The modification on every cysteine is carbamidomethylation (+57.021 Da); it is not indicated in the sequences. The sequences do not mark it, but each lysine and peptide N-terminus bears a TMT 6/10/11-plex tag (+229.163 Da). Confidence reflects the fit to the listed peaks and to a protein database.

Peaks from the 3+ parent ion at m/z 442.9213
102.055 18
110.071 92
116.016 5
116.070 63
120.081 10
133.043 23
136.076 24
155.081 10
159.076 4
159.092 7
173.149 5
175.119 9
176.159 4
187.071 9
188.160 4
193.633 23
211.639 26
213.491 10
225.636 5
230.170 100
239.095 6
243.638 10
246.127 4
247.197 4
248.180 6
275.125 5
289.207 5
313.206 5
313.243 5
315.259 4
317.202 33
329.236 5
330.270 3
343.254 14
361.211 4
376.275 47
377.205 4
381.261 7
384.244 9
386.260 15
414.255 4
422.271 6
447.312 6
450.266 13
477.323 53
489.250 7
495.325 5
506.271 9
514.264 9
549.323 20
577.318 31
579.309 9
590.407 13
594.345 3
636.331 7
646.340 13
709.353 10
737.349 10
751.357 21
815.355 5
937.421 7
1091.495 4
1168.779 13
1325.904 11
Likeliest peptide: SPYCITK
Certainty: 0.99
Elemental formula: C54[13C]8H101N11[15N]2O16S
Calculated monoisotopic mass: 1325.7419 Da
Precursor mass error: +0.1 ppm
Share of listed intensity explained: 42%
Backbone bonds with an ion: 6 of 6
Source protein: D-beta-hydroxybutyrate dehydrogenase, mitochondrial (BDH1, Q02338)
Taxon: Homo sapiens
Order taken from the database: none
Assignments: 376.275 [y1], 477.323 [y2], 590.407 [y3], 317.202 [b1], 414.255 [b2], 577.318 [b3], 737.349 [b4], 289.207 [a1], 386.260 [a2], 549.323 [a3], 709.353 [a4], 133.043 [imm. C(cam)], 136.076 [imm. Y], 230.170 [whole tag]

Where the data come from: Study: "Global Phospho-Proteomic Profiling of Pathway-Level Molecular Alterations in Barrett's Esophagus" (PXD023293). The sample derives from Homo sapiens. Sample conditions: material: esophageal biopsy; multiplexed: Barrett's esophagus, paired adjacent normal and non-Barrett's control biopsies. Digestion protease: trypsin. Analysis was carried out on Q Exactive HF-X. These are deconvoluted peaks, so an ion of higher charge, the precursor included, can appear at its 1+ m/z.